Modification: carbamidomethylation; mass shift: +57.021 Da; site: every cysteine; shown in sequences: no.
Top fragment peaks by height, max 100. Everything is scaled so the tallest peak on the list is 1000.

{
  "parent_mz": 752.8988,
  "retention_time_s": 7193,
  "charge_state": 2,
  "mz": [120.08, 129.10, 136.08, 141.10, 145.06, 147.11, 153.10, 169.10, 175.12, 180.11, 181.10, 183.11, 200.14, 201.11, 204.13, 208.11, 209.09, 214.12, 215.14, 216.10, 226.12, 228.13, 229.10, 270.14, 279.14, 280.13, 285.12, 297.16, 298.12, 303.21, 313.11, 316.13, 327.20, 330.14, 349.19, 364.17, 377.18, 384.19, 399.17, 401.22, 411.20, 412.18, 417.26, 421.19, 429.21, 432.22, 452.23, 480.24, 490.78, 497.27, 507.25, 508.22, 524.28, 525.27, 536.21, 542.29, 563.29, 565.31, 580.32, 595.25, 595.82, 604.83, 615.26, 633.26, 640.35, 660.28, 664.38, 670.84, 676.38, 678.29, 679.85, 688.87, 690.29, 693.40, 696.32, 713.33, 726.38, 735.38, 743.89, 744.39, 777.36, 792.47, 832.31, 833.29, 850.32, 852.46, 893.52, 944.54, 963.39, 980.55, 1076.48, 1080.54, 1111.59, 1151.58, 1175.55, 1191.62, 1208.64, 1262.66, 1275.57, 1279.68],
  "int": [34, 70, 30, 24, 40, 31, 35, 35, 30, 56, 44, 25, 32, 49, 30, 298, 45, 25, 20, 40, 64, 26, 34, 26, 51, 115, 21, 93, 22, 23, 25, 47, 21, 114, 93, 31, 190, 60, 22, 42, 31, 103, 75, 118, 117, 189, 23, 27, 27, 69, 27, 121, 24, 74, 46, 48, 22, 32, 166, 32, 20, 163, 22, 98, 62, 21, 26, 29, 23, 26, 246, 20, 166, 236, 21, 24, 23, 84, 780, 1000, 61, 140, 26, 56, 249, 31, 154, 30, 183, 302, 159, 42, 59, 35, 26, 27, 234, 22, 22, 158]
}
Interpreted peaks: 129.10 -> y1-H2O+; 136.08 -> immonium Y; 141.10 -> int(PA-CO); 147.11 -> y1+; 169.10 -> int(PA); 201.11 -> int(PM-CO); 208.11 -> b2-H2O+; 209.09 -> b2-NH3+; 226.12 -> b2+; 229.10 -> int(PM); 279.14 -> b3-H2O+; 280.13 -> b3-NH3+; 297.16 -> b3+; 298.12 -> int(PMS-H2O); 303.21 -> y2+; 316.13 -> int(PMS); 377.18 -> b4-NH3+; 417.26 -> y3+; 490.78 -> y8++; 508.22 -> b5-NH3+; 563.29 -> y4-NH3+; 580.32 -> y4+; 595.25 -> b6-NH3+; 595.82 -> y10-H2O++; 604.83 -> y10++; 640.35 -> y11++; 670.84 -> b12-H2O++; 676.38 -> y5-NH3+; 679.85 -> b12++; 688.87 -> y12++; 693.40 -> y5+; 713.33 -> b7+; 743.89 -> prec-H2O++; 744.39 -> prec-NH3++; 792.47 -> y6+; 893.52 -> y7+; 980.55 -> y8+; 1111.59 -> y9+; 1191.62 -> y10-NH3+; 1208.64 -> y10+; 1262.66 -> y11-NH3+; 1279.68 -> y11+
Match: QPAPMSTVLYNRK
Est. probability: 0.99
Modifications: none
Theoretical neutral mass: 1503.7868 Da
Explained intensity: 62%
From protein: NudC domain-containing protein 1 (NUDCD1, Q96RS6)
Protein positions: 522-534
Precursor neutral mass: 1503.783 Da

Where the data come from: The sample material stems from Homo sapiens. Recorded for this sample: material: cell line; strain: PEO1. The peptides come from proteins digested with trypsin. Fragmentation used: HCD.